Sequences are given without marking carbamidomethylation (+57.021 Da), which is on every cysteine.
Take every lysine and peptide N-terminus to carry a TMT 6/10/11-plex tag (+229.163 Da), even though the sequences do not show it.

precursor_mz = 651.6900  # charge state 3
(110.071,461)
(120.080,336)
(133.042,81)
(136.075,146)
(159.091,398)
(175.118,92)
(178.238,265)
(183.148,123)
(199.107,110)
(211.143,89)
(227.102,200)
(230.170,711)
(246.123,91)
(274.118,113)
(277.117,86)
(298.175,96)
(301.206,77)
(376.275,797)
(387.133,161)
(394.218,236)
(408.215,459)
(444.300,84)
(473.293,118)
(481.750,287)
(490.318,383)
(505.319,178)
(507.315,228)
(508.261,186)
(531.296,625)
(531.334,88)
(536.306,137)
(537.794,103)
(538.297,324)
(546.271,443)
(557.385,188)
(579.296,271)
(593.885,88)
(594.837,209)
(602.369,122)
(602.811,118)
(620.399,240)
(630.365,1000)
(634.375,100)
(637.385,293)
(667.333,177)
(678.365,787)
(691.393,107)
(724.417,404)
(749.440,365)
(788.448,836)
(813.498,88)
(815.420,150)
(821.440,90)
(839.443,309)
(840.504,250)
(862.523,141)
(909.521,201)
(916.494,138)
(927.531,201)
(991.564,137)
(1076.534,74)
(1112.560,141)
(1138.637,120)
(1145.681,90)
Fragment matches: y1 (376.275); y2 (507.315); y3 (620.399); y4 (749.440); y5 (862.523); y6 (991.564); y7 (1138.637); b2 (508.261); b3 (579.296); b4 (678.365); b5 (815.420); b5²⁺ (408.215); b6²⁺ (481.750); b7²⁺ (546.271); b8²⁺ (602.811); b9²⁺ (667.333); H immonium (110.071); F immonium (120.080); Y immonium (136.075); intact tag (230.170)
Likeliest peptide: YDAVHFEIELMK
Confidence: 99%
Modified residues: only the fixed ones
Mass error: -0.1 ppm
Intensity explained: 42%
Backbone bonds with an ion: 10 of 11
Precursor neutral mass: 1952.048 Da
Specificity: one end was not made by the enzyme

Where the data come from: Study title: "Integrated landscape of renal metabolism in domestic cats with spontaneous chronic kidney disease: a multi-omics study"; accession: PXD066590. Source organism: Felis catus. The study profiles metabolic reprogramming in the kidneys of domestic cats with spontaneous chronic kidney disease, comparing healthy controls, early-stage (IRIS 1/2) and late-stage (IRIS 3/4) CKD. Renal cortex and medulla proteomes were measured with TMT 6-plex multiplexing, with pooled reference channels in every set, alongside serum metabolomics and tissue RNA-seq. Recorded for this sample: material: kidney cortex. The proteins were cleaved with trypsin. Tandem mass spectra were obtained on Orbitrap Fusion Lumos.